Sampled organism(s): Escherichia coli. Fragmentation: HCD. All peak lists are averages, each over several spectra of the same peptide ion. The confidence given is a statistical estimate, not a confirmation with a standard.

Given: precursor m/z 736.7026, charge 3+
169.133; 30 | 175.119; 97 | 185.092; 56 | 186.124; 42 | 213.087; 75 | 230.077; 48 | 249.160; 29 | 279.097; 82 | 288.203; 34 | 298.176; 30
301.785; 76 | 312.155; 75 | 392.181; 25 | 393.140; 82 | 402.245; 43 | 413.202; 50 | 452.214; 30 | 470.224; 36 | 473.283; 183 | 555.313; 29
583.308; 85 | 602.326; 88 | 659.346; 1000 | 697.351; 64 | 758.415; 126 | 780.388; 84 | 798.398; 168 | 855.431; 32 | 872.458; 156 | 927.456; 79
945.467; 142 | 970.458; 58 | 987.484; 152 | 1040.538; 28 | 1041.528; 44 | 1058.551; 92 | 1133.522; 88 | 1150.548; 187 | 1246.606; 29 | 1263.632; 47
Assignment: DPVTGLNTFIYDNVGEANIR (almost certain, 99%)
Chemical formula: C97H150N26O33 | Explained intensity: 95% | Bond coverage: 18 of 19 | Order taken from the database: D1-P2
Peak labels:
m/z 659.346: y6+
m/z 1150.548: y10+
m/z 473.283: y4+
m/z 798.398: b8+
m/z 872.458: y8+
m/z 987.484: y9+
m/z 945.467: b9+
m/z 758.415: y7+
m/z 175.119: y1+
m/z 1058.551: b10+
m/z 602.326: y5+
m/z 1133.522: y10-NH3+
m/z 583.308: b6+
m/z 780.388: b8-H2O+
m/z 393.140: internal-YDN
m/z 279.097: internal-YD
m/z 927.456: b9-H2O+
m/z 312.155: b3+
m/z 213.087: b2+
m/z 697.351: b7+
m/z 970.458: y9-NH3+
m/z 185.092: a2+
m/z 413.202: b4+
m/z 230.077: internal-DN
m/z 1263.632: y11+
m/z 1041.528: b10-NH3+
m/z 402.245: y3+
m/z 470.224: b5+
m/z 288.203: y2+
m/z 855.431: y8-NH3+
m/z 452.214: b5-H2O+
m/z 298.176: internal-PVT
m/z 1246.606: y11-NH3+
m/z 555.313: a6+
m/z 1040.538: b10-H2O+
m/z 392.181: internal-IYD